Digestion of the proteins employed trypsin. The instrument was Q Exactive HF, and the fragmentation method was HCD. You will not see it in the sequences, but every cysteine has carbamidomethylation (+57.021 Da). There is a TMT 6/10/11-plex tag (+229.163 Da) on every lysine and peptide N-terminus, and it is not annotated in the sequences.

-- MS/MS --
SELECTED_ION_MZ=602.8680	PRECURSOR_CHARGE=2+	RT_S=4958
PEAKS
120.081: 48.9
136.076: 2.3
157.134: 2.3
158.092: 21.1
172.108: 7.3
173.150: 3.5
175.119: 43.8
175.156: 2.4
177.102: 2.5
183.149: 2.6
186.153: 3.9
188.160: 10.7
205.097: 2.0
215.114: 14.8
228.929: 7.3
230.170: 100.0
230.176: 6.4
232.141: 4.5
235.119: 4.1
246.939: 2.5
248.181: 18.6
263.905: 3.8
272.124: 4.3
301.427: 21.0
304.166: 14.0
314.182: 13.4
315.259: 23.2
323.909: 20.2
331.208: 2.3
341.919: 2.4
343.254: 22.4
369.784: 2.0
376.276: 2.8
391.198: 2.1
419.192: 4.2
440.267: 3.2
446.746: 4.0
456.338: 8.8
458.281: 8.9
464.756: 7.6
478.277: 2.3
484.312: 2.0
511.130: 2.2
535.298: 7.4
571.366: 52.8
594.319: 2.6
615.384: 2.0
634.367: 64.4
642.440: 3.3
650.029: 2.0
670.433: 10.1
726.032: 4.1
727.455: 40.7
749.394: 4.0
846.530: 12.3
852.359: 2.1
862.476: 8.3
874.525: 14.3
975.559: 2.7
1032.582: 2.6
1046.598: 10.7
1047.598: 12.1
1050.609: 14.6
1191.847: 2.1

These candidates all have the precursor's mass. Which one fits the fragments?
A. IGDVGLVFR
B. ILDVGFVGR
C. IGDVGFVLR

Selected: B, ILDVGFVGR. Count of matched b and y ions: 3 for A, 14 for B and 3 for C.

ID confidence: 99%
Marked peaks:
120.081  F immonium
158.092  y1-NH3
175.119  y1
177.102  internal GF-CO
205.097  internal GF
215.114  y2-NH3
230.170  cleaved tag
232.141  y2
272.124  internal DVG
304.166  internal VGF
314.182  y3-NH3
315.259  a1
331.208  y3
343.254  b1
419.192  internal DVGF
456.338  b2
478.277  y4
535.298  y5
571.366  b3
634.367  y6
642.440  a4
670.433  b4
727.455  b5
749.394  y7
846.530  a6
862.476  y8
874.525  b6